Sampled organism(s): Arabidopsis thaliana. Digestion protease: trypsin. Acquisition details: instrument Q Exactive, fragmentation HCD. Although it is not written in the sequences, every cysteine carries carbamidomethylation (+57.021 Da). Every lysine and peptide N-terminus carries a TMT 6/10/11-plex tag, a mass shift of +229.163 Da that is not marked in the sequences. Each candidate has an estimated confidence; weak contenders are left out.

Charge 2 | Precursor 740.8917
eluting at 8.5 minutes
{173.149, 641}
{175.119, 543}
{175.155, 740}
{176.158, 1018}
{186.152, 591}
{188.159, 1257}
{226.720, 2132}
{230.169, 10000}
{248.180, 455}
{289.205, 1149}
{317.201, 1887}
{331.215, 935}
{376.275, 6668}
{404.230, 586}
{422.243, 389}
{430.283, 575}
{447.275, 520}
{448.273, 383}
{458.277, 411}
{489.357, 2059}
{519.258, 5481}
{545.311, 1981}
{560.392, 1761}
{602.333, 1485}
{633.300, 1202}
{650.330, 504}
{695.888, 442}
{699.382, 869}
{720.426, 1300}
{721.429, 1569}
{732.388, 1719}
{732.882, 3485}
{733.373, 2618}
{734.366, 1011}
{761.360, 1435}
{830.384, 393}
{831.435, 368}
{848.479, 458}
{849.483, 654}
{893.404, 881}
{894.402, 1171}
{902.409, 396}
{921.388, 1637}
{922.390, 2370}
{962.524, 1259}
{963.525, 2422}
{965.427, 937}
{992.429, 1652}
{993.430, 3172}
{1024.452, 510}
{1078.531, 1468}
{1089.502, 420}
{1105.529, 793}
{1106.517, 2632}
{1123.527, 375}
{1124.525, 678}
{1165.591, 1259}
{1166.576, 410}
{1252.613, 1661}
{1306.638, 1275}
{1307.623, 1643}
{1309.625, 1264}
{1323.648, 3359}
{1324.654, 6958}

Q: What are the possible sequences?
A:
#1 SSDNQCAIK | 0.99

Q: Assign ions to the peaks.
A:
230.169,tag ion
289.205,a1
317.201,b1
376.275,y1
404.230,b2
489.357,y2
519.258,b3
560.392,y3
633.300,b4
720.426,y4
732.388,parent-NH3++
733.373,a5
734.366,a5 13C
761.360,b5
848.479,y5
893.404,a6
921.388,b6
962.524,y6
992.429,b7

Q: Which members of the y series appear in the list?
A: y1, y2, y3, y4, y5 and y6.

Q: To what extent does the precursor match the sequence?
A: Referenced to the computed m/z of 740.8951, the error is -4.6 ppm.

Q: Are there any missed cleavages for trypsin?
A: Missed cleavages: none.

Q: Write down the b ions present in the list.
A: b1, b2, b3, b4, b5, b6 and b7.